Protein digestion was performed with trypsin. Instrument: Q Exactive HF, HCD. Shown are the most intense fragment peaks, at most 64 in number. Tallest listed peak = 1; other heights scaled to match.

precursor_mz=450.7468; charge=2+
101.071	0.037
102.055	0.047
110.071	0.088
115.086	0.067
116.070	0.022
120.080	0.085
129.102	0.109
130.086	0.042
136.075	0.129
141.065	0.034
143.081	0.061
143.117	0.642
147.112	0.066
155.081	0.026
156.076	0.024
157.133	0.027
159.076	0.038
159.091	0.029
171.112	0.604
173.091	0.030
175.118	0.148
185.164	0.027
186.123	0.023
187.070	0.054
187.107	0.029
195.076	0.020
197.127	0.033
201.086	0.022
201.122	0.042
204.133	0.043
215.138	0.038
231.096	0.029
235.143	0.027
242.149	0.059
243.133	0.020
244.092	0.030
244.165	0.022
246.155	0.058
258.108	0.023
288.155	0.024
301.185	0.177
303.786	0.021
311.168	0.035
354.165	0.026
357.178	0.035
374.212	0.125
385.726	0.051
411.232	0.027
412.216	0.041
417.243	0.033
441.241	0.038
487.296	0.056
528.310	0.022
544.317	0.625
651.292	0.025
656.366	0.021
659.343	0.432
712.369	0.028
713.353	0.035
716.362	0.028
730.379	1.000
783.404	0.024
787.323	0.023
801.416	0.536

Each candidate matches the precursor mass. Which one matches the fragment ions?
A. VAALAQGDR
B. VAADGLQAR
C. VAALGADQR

Answer: B
Count of matched b and y ions: 6 for A, 11 for B and 6 for C.

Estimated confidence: almost certain
Fragment annotation: 101.071 imm(Q), 115.086 internal AA-CO, 143.081 internal AA, 143.117 a2+, 159.076 internal AD-CO, 171.112 b2+, 175.118 y1+, 187.070 internal AD, 242.149 b3+, 244.092 internal ADG, 246.155 y2+, 258.108 internal AAD, 357.178 b4+, 374.212 y3+, 487.296 y4+, 544.317 y5+, 659.343 y6+, 712.369 y7-H2O+, 713.353 y7-NH3+, 730.379 y7+, 783.404 y8-H2O+, 801.416 y8+